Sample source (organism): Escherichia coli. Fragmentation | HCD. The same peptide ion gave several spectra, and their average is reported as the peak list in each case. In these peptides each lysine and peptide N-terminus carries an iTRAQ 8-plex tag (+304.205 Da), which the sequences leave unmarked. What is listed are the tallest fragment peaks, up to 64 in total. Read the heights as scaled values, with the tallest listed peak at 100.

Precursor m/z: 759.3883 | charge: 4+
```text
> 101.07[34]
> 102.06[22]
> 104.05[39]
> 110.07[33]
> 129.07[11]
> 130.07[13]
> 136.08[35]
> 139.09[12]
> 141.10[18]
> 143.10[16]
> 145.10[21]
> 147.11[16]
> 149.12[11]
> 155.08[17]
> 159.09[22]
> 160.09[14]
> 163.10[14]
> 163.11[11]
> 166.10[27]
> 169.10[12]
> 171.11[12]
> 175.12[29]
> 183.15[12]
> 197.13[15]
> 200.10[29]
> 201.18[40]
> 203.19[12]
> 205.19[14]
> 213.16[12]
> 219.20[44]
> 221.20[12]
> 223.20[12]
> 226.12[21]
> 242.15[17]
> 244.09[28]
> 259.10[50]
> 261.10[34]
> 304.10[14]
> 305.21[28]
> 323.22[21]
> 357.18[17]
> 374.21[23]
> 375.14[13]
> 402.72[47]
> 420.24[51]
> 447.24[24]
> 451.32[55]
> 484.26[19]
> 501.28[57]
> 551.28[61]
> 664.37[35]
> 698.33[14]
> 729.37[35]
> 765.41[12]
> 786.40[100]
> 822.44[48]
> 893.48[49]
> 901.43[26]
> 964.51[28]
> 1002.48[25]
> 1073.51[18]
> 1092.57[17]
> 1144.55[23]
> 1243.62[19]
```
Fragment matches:
mz,ion
175.12,y1
501.28,y4
729.37,y6
786.40,y7
901.43,y8
1002.48,y9
1073.51,y10
1144.55,y11
1243.62,y12
420.24,b1
551.28,b2
664.37,b3
765.41,b4
822.44,b5
893.48,b6
964.51,b7
1092.57,b8
484.26,y4-NH3
129.07,int. GA
155.08,int. GP
171.11,int. VA
200.10,int. AQ
213.16,int. LV
226.12,int. PQ
242.15,int. GAI
244.09,int. DGA
304.10,int. MDG
357.18,int. DGAI
375.14,int. QMD
101.07,imm(Q)
104.05,imm(M)
305.21,cleaved tag
Match: N(+0.98)MITGAAQMDGAILVVAATDGPMPQTR (confidence 0.99)
Mods: deamidation on N1; Intensity explained: 57%; Bonds covered: 17 of 26; Stretches of unproven order: M9-V15, P22-M23, P24-T26